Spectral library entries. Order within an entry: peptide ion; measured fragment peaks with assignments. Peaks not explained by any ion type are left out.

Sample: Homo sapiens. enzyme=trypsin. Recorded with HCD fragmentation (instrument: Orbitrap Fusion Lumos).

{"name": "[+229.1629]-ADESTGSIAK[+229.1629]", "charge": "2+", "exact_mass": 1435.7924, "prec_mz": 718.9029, "mz_array": [230.169,273.211,301.206,376.273,416.233,447.312,517.278,545.276,560.395,632.303,704.439,710.391,733.354,877.409,990.482,1021.563,1061.533], "intensity_array": [100,14,14,38,46,27,6,15,6,11,11,23,7,17,8,10,9], "ion": ["tag ion","a1","b1","y1","b2","y2","a3","b3","y3","b4","y5","precursor-NH3(2+)","b5","b7","b8","y8","b9"]}
Estimated confidence: 99%